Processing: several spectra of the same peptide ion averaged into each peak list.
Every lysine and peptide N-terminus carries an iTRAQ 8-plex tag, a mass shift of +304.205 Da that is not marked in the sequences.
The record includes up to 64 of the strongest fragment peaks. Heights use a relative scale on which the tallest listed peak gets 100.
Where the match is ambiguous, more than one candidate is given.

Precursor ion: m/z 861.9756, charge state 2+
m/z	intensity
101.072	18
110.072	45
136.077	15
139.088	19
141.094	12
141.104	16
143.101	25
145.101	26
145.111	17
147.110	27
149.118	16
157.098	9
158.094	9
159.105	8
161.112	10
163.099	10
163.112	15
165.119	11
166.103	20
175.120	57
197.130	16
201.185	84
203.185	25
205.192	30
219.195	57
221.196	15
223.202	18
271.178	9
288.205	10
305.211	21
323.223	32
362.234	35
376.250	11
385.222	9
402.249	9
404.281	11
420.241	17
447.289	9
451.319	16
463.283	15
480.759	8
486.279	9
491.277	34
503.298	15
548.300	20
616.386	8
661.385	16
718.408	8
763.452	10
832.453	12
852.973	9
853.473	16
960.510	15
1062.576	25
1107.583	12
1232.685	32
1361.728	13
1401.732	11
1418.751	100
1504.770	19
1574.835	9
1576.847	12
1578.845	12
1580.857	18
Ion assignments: {"175.120": "y1 +R", "288.205": "y2 +I", "402.249": "y3 +N", "503.298": "y4 +T", "616.386": "y5 +L", "763.452": "y6 +F", "1062.576": "y9 +GNQ", "1232.685": "y11 +GL", "1361.728": "y12 +E", "362.234": "b1 +G", "491.277": "b2 +E", "548.300": "b3 +G", "661.385": "b4 +L", "718.408": "b5 +G", "832.453": "b6 +N", "960.510": "b7 +Q", "1107.583": "b8 +F", "158.094": "y1-NH3", "271.178": "y2-NH3", "385.222": "y3-NH3", "463.283": "a2", "852.973": "prec-H2O^2", "853.473": "prec-NH3^2", "101.072": "immonium Q", "305.211": "tag ion"}
Best match: GEGLGNQFLTNIR (confidence 0.99)
Mods: only the fixed ones; Elemental formula: C68[13C]7H123N22[15N]O23; Share of listed intensity explained: 34%; Bond coverage: 12 of 12; Protein's organism: Escherichia coli

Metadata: The analysed material came from Escherichia coli. Ion dissociation was performed by HCD.